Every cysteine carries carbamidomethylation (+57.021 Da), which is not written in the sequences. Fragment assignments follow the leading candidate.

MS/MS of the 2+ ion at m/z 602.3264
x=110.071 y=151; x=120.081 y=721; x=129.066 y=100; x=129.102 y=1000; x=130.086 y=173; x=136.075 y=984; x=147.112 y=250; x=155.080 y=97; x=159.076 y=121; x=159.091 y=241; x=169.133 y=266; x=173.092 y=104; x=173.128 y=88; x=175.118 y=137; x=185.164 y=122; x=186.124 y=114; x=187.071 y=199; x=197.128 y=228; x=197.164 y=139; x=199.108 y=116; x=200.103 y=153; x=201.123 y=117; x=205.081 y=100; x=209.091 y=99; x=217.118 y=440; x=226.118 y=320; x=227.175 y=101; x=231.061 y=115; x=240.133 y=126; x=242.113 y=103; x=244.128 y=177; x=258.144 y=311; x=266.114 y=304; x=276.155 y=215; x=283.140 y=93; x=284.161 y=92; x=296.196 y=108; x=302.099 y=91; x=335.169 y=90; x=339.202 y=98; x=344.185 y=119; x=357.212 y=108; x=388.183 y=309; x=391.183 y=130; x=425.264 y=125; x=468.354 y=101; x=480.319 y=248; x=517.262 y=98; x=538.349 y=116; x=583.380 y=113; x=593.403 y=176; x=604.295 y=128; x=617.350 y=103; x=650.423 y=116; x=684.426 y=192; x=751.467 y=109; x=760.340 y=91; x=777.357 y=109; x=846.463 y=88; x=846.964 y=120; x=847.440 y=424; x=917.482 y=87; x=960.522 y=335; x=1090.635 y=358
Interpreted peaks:
y1	147.112
y2	276.155
y3	391.183
y5	617.350
y7	847.440
y8	960.522
b2	244.128
b3	357.212
y1-H2O	129.102
y1-NH3	130.086
y2-H2O	258.144
b2-H2O	226.118
b3-H2O	339.202
Sequence: DKLTELLDEK
Reliability: 99%
Theoretical neutral mass: 1202.6394 Da | Bonds covered: 6 of 9 | Measured neutral mass: 1202.638 Da | Order not fixed by the main ion series: D1-K2, T4-E5

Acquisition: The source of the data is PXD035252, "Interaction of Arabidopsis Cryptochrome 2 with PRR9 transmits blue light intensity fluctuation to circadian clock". Species of origin: Arabidopsis thaliana. Sample conditions: genotype: PRR9:PRR9-GFP transgenic; material: seedlings; treatment: blue light 40 µmol m-2 s-1; time: 5 h blue light from ZT0 (ZT5); medium: MS medium with 3% sucrose; extract: GFP-Trap immunoprecipitation of PRR9-GFP, on-bead trypsin digest. Protease: trypsin. Mass spectrometer Orbitrap Fusion Lumos, fragmentation HCD.